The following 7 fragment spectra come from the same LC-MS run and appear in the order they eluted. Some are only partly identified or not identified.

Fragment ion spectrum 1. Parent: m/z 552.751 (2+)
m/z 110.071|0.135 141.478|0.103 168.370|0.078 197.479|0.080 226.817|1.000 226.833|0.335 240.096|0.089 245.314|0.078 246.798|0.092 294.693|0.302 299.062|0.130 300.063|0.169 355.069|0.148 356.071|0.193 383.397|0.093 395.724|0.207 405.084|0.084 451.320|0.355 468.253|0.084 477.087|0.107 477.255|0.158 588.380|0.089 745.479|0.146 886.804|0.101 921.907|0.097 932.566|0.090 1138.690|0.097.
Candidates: unidentified

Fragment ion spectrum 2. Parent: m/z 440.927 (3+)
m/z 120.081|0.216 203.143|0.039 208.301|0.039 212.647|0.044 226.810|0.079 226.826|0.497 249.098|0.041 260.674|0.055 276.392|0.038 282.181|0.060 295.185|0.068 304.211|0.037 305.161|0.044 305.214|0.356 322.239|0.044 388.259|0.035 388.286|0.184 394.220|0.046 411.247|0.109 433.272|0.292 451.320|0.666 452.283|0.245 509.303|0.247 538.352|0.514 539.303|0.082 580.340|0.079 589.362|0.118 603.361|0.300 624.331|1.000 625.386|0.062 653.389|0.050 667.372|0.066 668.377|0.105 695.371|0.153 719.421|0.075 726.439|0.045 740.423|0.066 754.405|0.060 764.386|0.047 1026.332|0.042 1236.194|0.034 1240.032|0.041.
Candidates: not identified

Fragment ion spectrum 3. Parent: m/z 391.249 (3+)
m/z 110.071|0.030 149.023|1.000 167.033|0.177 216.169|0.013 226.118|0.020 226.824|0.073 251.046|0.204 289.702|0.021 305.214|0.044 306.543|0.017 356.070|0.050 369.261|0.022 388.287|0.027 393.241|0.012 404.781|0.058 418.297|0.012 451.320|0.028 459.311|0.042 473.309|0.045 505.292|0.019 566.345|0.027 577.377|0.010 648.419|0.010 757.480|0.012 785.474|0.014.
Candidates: no peptide assigned

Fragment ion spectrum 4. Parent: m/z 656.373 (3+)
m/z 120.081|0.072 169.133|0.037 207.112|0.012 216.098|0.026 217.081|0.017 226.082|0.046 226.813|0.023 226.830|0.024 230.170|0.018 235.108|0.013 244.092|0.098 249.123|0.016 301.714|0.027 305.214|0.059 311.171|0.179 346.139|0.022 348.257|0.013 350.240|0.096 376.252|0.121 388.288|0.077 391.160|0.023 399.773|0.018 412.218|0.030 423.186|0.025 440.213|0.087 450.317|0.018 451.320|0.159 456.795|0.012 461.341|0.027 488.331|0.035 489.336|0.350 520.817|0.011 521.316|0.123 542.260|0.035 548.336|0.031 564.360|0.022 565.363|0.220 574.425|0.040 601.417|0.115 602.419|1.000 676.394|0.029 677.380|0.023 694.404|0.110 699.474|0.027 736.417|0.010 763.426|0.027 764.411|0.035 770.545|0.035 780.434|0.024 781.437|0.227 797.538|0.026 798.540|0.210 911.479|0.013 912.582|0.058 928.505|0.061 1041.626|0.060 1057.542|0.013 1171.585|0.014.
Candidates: unknown
A peptide near this m/z would explain some peaks: (tmtpro)-AILPVNEFSENK(tmtpro)/3 at m/z 657.05, with y1+ 451.32, b2+ 489.34, y2+ 565.36, b3+ 602.42, y3+ 694.40, b4+ 699.47, y4+ 781.44, b5+ 798.54, b6+ 912.58, y5+ 928.51, b7+ 1041.63, y6+ 1057.54, y7+ 1171.59

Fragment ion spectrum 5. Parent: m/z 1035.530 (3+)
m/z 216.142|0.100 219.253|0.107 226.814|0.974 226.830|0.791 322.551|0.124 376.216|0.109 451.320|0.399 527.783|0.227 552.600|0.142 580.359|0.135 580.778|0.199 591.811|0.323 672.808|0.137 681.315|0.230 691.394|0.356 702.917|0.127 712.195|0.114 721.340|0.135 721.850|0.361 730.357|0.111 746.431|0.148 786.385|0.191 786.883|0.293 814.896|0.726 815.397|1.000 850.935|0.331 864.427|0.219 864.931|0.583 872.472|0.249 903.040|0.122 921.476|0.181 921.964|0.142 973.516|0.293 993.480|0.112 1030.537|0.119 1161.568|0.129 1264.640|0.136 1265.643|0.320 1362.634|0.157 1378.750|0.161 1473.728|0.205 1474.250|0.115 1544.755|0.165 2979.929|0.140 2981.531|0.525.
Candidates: none found

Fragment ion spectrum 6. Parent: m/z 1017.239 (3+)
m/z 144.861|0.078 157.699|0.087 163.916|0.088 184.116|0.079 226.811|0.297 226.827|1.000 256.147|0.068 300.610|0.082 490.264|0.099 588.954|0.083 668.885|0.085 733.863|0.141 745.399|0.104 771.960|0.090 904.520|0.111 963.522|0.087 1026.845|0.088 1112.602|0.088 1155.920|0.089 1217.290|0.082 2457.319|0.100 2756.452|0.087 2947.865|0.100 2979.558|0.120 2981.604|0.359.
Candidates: not identified

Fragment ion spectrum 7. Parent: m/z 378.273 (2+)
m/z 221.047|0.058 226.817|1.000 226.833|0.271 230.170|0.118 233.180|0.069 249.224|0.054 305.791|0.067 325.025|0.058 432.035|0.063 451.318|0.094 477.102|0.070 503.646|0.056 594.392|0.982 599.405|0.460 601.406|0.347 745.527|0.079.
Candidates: none found

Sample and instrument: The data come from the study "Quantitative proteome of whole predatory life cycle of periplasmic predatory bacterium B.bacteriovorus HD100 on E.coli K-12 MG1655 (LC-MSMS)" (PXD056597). Species of origin: Bdellovibrio bacteriovorus HD100. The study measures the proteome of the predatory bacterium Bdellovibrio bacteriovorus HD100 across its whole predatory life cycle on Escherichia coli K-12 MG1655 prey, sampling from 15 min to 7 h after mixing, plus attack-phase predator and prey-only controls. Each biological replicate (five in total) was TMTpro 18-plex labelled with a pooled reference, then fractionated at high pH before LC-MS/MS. Sample details: strain: HD100 and K-12 MG1655; material: cell pellet; genotype: wild type; medium: Ca/HEPES buffer. The digestion used trypsin. The instrument used was Orbitrap Fusion Lumos.